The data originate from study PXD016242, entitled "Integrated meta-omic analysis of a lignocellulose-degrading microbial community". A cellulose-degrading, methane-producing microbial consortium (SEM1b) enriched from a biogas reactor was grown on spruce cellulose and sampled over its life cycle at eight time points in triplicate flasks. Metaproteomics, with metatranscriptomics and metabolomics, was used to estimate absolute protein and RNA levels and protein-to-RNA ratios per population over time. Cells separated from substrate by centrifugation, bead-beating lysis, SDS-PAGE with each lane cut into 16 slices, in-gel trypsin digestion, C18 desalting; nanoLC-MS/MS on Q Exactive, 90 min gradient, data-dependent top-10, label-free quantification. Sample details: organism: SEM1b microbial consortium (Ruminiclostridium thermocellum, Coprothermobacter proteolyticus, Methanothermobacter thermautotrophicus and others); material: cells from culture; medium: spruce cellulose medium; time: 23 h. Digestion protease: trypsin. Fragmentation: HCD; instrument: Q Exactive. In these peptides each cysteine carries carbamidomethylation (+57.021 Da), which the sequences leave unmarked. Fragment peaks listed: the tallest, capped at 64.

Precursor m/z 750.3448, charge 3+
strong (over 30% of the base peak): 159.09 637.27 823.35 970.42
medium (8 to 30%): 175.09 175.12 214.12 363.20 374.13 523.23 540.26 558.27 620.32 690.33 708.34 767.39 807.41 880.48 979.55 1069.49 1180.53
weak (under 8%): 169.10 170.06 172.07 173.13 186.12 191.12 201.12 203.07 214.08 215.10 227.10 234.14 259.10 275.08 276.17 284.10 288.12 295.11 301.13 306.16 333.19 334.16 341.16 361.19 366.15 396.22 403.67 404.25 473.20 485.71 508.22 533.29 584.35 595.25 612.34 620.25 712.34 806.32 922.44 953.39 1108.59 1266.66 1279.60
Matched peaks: 175.12 y1; 276.17 y2; 363.20 y3; 523.23 y4; 637.27 y5; 823.35 y6; 970.42 y7; 485.71 y7 2+; 1069.49 y8; 214.12 b3; 361.19 b4; 508.22 b5; 595.25 b6; 708.34 b7; 807.41 b8; 922.44 b9; 1180.53 b12; 1279.60 b13; 620.25 y5-NH3; 806.32 y6-NH3; 403.67 y6-NH3 2+; 953.39 y7-NH3; 690.33 b7-H2O; 186.12 a3; 333.19 a4; 172.07 internal GN; 173.13 internal SL-CO; 201.12 internal SL; 203.07 internal DS; 215.10 internal VD; 259.10 internal SGN; 275.08 internal NC; 295.11 internal FM[Oxidation]; 301.13 internal WN; 306.16 internal FW-CO; 334.16 internal FW; 366.15 internal AFM[Oxidation]; 374.13 internal DSGN; 159.09 imm. W
Top candidate: AAAFM[Oxidation]SLVDSGNVFWNCSTR
Reliability: 0.99
Intensity explained: 75% | Bond coverage: 15 of 19 | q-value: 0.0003